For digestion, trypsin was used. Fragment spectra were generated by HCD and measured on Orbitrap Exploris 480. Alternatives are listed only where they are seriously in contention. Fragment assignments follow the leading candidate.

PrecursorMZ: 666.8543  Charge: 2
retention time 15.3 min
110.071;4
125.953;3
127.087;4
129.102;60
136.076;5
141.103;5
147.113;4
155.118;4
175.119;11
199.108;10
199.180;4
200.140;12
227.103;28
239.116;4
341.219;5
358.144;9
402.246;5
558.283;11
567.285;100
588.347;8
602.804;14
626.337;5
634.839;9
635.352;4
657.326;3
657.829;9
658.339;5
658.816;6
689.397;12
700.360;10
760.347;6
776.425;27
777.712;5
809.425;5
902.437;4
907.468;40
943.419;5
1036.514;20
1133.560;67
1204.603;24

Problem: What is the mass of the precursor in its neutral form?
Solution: 1331.694 Da, found by subtracting 1.00728 from the m/z and multiplying the difference by 2.

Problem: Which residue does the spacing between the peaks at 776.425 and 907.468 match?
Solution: Gap: 131.043 | Match: methionine (M) | Residue mass: 131.040

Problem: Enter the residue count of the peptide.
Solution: It contains 12 residues.

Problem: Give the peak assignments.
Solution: 175.119 (y1 +R); 402.246 (y3 +VQ); 588.347 (y5 +SV); 689.397 (y6 +T); 776.425 (y7 +S); 907.468 (y8 +M); 1036.514 (y9 +E); 1133.560 (y10 +P); 567.285 (y10^2+); 1204.603 (y11 +A); 602.804 (y11^2+); 200.140 (b2 +KA); 558.283 (y10-H2O^2+); 658.339 (precursor-NH3^2+); 199.108 (internal-PE-CO); 227.103 (internal-PE); 358.144 (internal-PEM)

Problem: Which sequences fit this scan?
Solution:
  KAPEMSTSVVQR | 0.99

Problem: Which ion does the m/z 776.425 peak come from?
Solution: Assignment for m/z 776.425: y7, i.e. the last 7 residues (STSVVQR), charge 1+.